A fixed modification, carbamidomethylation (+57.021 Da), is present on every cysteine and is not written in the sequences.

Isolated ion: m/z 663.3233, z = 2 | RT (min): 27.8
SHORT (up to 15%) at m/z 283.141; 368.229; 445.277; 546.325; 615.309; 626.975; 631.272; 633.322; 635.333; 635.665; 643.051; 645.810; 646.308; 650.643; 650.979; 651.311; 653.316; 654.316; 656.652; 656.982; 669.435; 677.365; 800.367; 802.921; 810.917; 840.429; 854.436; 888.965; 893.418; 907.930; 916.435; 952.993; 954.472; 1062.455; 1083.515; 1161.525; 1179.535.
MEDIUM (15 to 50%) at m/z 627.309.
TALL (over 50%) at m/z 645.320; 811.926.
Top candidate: ELENYMTQAVK
Confidence: near certain, 99%
Modified residues: none
Monoisotopic mass: 1324.6333 Da
Precursor mass error: -0.9 ppm
Backbone bonds with an ion: 7 of 10
Protein: Carbamoyl phosphate synthase large chain (carB, P63739)
Protein positions: 725-735
Protein's organism: Staphylococcus aureus
Neutral mass: 1324.632 Da
Stretches of unproven order: E1-L2, Q8-V10
Annotated peaks:
677.365: y6
631.272: b5-H2O
654.316: p-H2O++
546.325: y5
1161.525: b10-H2O
840.429: y7
954.472: y8
1179.535: b10
445.277: y4
1062.455: b9-H2O
1083.515: y9

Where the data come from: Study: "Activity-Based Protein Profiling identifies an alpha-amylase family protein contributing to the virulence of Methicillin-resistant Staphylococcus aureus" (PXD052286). Sample origin: Staphylococcus aureus. Peptides were produced with trypsin as the protease. The spectra come from LTQ Orbitrap, and fragmentation was by CID.